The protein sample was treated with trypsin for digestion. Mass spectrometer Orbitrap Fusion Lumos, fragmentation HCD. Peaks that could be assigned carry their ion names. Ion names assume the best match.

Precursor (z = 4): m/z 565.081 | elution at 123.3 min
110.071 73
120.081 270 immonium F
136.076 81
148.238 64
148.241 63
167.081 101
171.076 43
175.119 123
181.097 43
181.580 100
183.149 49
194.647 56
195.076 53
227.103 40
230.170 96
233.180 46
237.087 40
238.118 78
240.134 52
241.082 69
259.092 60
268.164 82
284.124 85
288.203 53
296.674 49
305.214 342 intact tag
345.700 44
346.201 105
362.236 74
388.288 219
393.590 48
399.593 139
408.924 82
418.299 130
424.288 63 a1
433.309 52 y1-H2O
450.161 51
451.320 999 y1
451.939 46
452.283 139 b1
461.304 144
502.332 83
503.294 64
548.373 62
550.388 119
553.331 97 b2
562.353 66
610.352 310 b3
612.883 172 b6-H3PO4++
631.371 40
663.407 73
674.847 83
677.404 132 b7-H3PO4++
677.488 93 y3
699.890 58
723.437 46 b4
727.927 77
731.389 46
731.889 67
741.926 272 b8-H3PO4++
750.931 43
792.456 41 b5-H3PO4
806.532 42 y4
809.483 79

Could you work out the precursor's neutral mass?
(m/z − 1.00728) × 4 = 2256.295 Da.

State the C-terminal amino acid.
K, lysine.

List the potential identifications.
(tmtpro)-FTGLS(ph)K(tmtpro)EELLK(tmtpro) (0.99)

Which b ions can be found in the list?
b1, b2, b3 and b4.

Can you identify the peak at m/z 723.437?
The ion b4 gives the peak at m/z 723.437; it corresponds to the first 4 residues (FTGL), charge 1+.